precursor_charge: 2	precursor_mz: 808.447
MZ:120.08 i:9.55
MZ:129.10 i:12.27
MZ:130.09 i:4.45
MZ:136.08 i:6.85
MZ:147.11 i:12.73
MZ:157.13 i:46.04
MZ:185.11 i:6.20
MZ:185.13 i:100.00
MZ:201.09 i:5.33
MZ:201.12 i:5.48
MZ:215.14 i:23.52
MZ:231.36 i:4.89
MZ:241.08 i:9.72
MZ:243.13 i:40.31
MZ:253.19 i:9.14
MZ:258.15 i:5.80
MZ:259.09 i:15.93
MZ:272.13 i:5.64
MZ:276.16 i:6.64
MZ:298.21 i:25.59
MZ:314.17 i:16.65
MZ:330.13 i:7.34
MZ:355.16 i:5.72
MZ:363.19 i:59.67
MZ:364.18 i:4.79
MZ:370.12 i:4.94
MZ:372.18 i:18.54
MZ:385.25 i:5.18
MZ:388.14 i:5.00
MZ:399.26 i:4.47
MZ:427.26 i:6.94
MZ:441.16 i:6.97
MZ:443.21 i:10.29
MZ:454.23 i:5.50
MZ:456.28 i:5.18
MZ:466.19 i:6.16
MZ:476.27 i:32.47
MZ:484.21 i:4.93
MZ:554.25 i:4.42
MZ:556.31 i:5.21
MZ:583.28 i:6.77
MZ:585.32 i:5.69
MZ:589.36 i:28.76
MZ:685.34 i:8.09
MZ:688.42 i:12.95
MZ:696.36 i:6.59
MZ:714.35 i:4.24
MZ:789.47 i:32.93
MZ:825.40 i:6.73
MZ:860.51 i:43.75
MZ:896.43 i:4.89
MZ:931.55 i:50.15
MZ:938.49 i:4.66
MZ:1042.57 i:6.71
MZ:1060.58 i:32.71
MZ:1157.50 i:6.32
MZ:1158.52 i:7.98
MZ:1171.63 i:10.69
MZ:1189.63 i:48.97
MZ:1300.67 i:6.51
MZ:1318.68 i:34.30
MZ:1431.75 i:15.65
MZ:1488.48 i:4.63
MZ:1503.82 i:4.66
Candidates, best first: {"LALEEEAATVLISEK": "99%"}
Mods: none
Elemental formula: C71H122N16O26
Calculated mass: 1614.8716 Da
Explained intensity: 84%
Precursor neutral mass: 1614.879 Da
Order taken from the database: L1-A2
Explained peaks: b(2) (185.13) | y(3) (363.19) | y(9) (931.55) | y(11) (1189.63) | a(2) (157.13) | y(8) (860.51) | internal LE (243.13) | y(12) (1318.68) | y(7) (789.47) | y(10) (1060.58) | y(4) (476.27) | y(5) (589.36) | b(3) (298.21) | internal LE-CO (215.14) | internal LEE (372.18) | internal ALE (314.17) | internal EE (259.09) | y(13) (1431.75) | y(6) (688.42) | y(1) (147.11) | y(1)-H2O (129.10) | y(11)-H2O (1171.63) | internal ALEE (443.21) | internal EE-H2O (241.08) | b(6) (685.34) | internal EEA (330.13) | b(4) (427.26) | y(10)-H2O (1042.57) | y(2) (276.16) | y(12)-H2O (1300.67) | y(2)-H2O (258.15) | internal TV (201.12) | internal EA (201.09) | internal EEE (388.14) | internal EEE-H2O (370.12) | a(4) (399.26) | y(1)-NH3 (130.09)

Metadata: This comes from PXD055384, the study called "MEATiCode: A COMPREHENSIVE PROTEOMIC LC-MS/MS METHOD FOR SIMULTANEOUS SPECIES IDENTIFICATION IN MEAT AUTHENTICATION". Oven-cooked meat, solvent rinses, ammonium bicarbonate extraction, SDC in-solution trypsin digestion with DTT/IAA, ZipTip C18 desalting; nano-UHPLC C18 35-min gradient, Q Exactive Plus positive mode Top10 DDA. Digestion protease: trypsin. Peptide fragmentation: HCD.